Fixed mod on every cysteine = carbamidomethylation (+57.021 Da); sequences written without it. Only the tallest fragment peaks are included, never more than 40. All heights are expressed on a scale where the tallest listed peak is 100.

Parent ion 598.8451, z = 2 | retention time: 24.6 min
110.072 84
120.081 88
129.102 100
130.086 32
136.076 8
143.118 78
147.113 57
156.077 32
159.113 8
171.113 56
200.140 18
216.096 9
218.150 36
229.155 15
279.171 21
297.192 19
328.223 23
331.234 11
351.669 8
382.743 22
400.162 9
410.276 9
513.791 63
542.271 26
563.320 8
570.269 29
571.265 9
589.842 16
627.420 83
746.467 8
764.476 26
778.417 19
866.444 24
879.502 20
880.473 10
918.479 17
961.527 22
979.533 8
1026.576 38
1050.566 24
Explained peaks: y(1) +K (147.113); y(2) +A (218.150); y(3) +I (331.234); y(6) +PAK (627.420); y(7) +H (764.476); y(7)++ (382.743); y(8) +D (879.502); y(9) +F (1026.576); y(9)++ (513.791); y(10)++ +V (563.320); b(2) +AV (171.113); b(5) +FDH (570.269); b(8) +PAK (866.444); b(9) +I (979.533); b(10) +A (1050.566); y(1)-H2O (129.102); y(1)-NH3 (130.086); y(2)-H2O (200.140); b(9)-H2O (961.527); a(2) (143.118); a(5) (542.271); parent-H2O++ (589.842); PAK internal (297.192); FDH internal (400.162); PAKI internal (410.276); immonium H (110.072); immonium F (120.081)
Leading candidate: AVFDHPAKIAK (99%)
Mods: none
Chemical formula: C56H89N15O14
Calculated monoisotopic mass: 1195.6713 Da
Precursor mass error: +3.6 ppm
Cleavages seen: 8 of 10

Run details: In terms of species, the sample is from Homo sapiens. Experimental condition: strain: SUP-B15; material: cells; extract: HLA class I bound peptides (immunoprecipitation); method: Q Exactive. Fragmented using HCD.